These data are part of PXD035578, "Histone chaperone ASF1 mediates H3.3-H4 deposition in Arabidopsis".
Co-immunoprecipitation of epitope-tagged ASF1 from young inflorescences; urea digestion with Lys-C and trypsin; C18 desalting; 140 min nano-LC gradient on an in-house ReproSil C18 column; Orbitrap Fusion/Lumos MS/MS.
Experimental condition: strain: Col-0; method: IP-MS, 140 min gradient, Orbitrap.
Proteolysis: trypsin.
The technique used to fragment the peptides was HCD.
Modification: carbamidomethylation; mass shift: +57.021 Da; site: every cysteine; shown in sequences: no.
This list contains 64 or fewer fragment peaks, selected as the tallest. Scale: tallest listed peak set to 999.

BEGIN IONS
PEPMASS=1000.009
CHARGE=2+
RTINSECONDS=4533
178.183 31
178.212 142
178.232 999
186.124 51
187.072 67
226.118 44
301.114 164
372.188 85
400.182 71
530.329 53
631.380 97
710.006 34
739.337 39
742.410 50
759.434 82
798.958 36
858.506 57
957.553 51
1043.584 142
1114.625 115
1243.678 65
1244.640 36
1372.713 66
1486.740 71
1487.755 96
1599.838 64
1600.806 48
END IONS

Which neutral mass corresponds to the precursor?
Taking the proton mass 1.00728 off the m/z and then multiplying by 2 gives 1998.003 Da.

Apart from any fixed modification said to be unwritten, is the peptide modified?
No modifications to list.

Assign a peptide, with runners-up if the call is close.
GENVLNEEAGQVQTGNVLK
How sure: confident

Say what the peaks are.
301.11 (b(3)); 1043.58 (y(10)); 1114.63 (y(11)); 631.38 (y(6)); 1487.76 (y(14) iso1); 372.19 (a(4)); 759.43 (y(7)); 400.18 (b(4)); 1486.74 (y(14)); 187.07 (b(2)); 1372.71 (y(13)); 1243.68 (y(12)); 1599.84 (y(15)); 858.51 (y(8)); 530.33 (y(5)); 742.41 (y(7)-17); 739.34 (b(7)-17)

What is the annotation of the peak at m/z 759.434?
It is y(7) at m/z 759.434: the last 7 residues (QTGNVLK), charge 1+.

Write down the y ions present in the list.
y5, y6, y7, y8, y10, y11, y12, y13, y14 and y15.

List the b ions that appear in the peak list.
b2, b3 and b4.